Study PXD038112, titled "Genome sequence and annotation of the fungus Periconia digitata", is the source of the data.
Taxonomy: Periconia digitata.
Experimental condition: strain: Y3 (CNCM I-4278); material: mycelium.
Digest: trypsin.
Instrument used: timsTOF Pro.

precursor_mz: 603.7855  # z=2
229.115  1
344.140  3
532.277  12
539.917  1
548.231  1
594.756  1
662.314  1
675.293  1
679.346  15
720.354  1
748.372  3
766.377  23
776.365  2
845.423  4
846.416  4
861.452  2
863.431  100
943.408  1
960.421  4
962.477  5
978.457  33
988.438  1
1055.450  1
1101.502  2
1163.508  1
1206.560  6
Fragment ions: b2 (229.115); b3 (344.140); y4 (532.277); y5-NH3 (662.314); b6 (675.293); y5 (679.346); y6-H2O (748.372); y6 (766.377); y7-H2O (845.423); y7 (863.431); y8 (978.457); p (1206.560)
Top hit: DLDPSFTQQR (very high, 99%)
Modifications: none | Formula: C51H79N15O19 | Monoisotopic mass: 1205.5677 Da | Error: -9.3 ppm | Share of listed intensity explained: 88% | Protein match: Alpha-soluble NSF attachment protein (PDIGIT_LOCUS1619, A0A9W4U270) | Precursor neutral mass: 1205.556 Da | Order taken from the database: D1-L2, T7-R10